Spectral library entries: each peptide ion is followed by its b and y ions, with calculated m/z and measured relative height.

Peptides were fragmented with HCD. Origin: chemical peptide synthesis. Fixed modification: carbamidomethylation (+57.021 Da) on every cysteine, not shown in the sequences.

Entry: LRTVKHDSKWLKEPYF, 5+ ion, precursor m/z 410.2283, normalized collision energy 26
166.086 <100> [y1] 186.124 <1> [b3^2+] 245.826 <2> [b6^3+] 270.192 <2> [b2] 299.705 <2> [b5^2+] 313.179 <1> [b8^3+] 329.150 <2> [y2] 355.877 <11> [b9^3+]
371.240 <3> [b3] 417.903 <12> [b10^3+] 425.748 <37> [b7^2+] 455.598 <8> [b11^3+] 469.264 <6> [b8^2+] 470.309 <9> [b4] 498.296 <16> [b12^3+] 533.312 <17> [b9^2+]
541.311 <32> [b13^3+] 573.662 <46> [b14^3+] 598.404 <18> [b5] 626.352 <4> [b10^2+] 682.893 <5> [b11^2+] 746.941 <1> [b12^2+] 811.462 <1> [b13^2+] 850.489 <1> [b7]

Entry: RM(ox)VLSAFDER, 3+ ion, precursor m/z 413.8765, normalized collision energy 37
152.576 <3> [b2^2+] 175.119 <78> [y1] 304.162 <100> [y2] 403.212 <47> [b3] 419.188 <33> [y3] 516.296 <11> [b4] 566.257 <25> [y4] 603.328 <9> [b5]
674.365 <5> [b6] 724.326 <27> [y6]

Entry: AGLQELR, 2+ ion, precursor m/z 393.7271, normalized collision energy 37
129.066 <13> [b2] 175.119 <67> [y1] 242.150 <12> [b3] 288.203 <79> [y2] 329.698 <1> [y5^2+] 370.208 <2> [b4] 417.246 <42> [y3] 545.304 <100> [y4]
658.388 <16> [y5] 715.410 <33> [y6]

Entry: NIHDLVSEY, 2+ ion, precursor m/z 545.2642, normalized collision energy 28
182.081 <100> [y1] 228.134 <1> [b2] 297.156 <1> [b5^2+] 311.124 <6> [y2] 346.690 <1> [b6^2+] 365.193 <9> [b3] 390.206 <2> [b7^2+] 398.156 <10> [y3]
454.727 <2> [b8^2+] 480.220 <20> [b4] 497.224 <1> [y4] 593.304 <49> [b5] 692.373 <69> [b6] 779.405 <26> [b7] 908.447 <28> [b8]

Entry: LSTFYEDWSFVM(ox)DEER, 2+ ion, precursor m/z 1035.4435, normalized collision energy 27
175.119 <11> [y1] 201.123 <6> [b2] 302.171 <9> [b3] 304.162 <10> [y2] 433.204 <11> [y3] 449.239 <6> [b4] 548.231 <19> [y4] 612.303 <8> [b5]
695.266 <46> [y5] 741.345 <6> [b6] 794.335 <44> [y6] 811.327 <9> [y12^2+] 856.372 <16> [b7] 884.862 <3> [y13^2+] 935.385 <4> [y14^2+] 941.403 <51> [y7]
1028.435 <100> [y8] 1042.452 <5> [b8] 1129.484 <5> [b9] 1214.515 <59> [y9] 1329.542 <64> [y10] 1458.584 <65> [y11] 1621.647 <48> [y12] 1768.716 <7> [y13]

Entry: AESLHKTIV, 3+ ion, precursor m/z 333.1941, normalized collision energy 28
118.086 <100> [y1] 201.087 <34> [b2] 231.170 <22> [y2] 299.190 <56> [y5^2+] 355.732 <11> [y6^2+] 399.248 <32> [y7^2+] 460.313 <44> [y4] 463.769 <16> [y8^2+]
597.372 <52> [y5] 666.357 <9> [b6]

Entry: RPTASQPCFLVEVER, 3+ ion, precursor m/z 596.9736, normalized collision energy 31
175.119 <12> [y1] 254.161 <3> [b2] 257.143 <1> [b5^2+] 304.162 <5> [y2] 316.174 <2> [y5^2+] 321.172 <5> [b6^2+] 355.209 <2> [b3] 369.698 <8> [b7^2+]
372.716 <1> [y6^2+] 403.230 <16> [y3] 426.246 <10> [b4] 446.250 <1> [y7^2+] 449.714 <7> [b8^2+] 513.278 <13> [b5] 523.248 <10> [b9^2+] 526.266 <2> [y8^2+]
532.273 <46> [y4] 574.792 <35> [y9^2+] 579.790 <7> [b10^2+] 629.324 <1> [b11^2+] 631.341 <72> [y5] 641.337 <100> [b6] 693.845 <1> [b12^2+] 738.389 <1> [b7]
743.380 <1> [b13^2+] 744.425 <46> [y6] 891.493 <44> [y7] 898.420 <13> [b8] 1045.488 <13> [b9] 1051.524 <11> [y8] 1148.577 <18> [y9] 1158.572 <4> [b10]
1257.641 <1> [b11]

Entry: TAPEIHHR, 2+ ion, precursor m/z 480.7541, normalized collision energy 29
173.092 <9> [b2] 175.119 <10> [y1] 312.178 <6> [y2] 394.712 <100> [y6^2+] 430.230 <6> [y7^2+] 449.237 <9> [y3] 562.321 <12> [y4] 691.363 <7> [y5]
788.416 <27> [y6]

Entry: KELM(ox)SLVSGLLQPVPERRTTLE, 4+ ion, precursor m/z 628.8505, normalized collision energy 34
148.060 <15> [y1] 258.145 <8> [b2] 259.152 <1> [y6^3+] 259.636 <2> [b4^2+] 261.145 <1> [y2] 303.152 <4> [b5^2+] 359.694 <5> [b6^2+] 371.229 <6> [b3]
388.225 <2> [y6^2+] 399.891 <1> [y10^3+] 409.228 <2> [b7^2+] 442.577 <1> [y11^3+] 452.744 <3> [b8^2+] 452.746 <3> [y7^2+] 480.272 <1> [y12^3+] 481.255 <1> [b9^2+]
501.272 <7> [y8^2+] 518.264 <5> [b4] 537.797 <1> [b10^2+] 550.807 <1> [y9^2+] 565.984 <1> [y15^3+] 594.339 <1> [b11^2+] 599.333 <100> [y10^2+] 605.296 <24> [b5]
619.341 <1> [y5] 663.362 <42> [y11^2+] 718.380 <23> [b6] 719.904 <48> [y12^2+] 775.442 <3> [y6] 776.446 <10> [y13^2+] 804.955 <31> [b15^2+] 804.957 <31> [y14^2+]
817.449 <9> [b7] 848.473 <81> [y15^2+] 869.476 <1> [b16^2+] 898.007 <21> [y16^2+] 904.481 <1> [b8] 904.485 <1> [y7] 961.502 <9> [b9] 1001.537 <1> [y8]
1074.586 <5> [b10]

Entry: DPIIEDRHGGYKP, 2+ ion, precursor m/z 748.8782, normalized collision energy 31
116.071 <9> [y1] 213.087 <21> [b2] 244.166 <13> [y2] 326.171 <32> [b3] 439.255 <8> [b4] 545.767 <6> [b10^2+] 586.296 <6> [y10^2+] 627.299 <10> [b11^2+]
642.838 <11> [y11^2+] 683.325 <6> [b6] 691.347 <100> [b12^2+] 691.365 <100> [y12^2+] 929.459 <6> [y8] 976.485 <6> [b8] 1058.501 <18> [y9] 1171.585 <13> [y10]
1253.591 <9> [b11]

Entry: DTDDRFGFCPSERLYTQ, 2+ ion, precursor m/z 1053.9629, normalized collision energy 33
147.076 <15> [y1] 217.082 <4> [b2] 248.124 <10> [y2] 411.187 <3> [y3] 603.237 <10> [b5] 680.373 <8> [y5] 792.331 <10> [b13^2+] 807.327 <3> [b7]
830.899 <69> [y13^2+] 888.412 <100> [y14^2+] 930.404 <3> [b15^2+] 945.926 <3> [y15^2+] 954.395 <6> [b8] 980.928 <5> [b16^2+] 993.500 <19> [y8] 996.449 <54> [y16^2+]
1114.426 <12> [b9] 1153.531 <8> [y9] 1300.599 <3> [y10] 1357.620 <7> [y11] 1504.689 <4> [y12]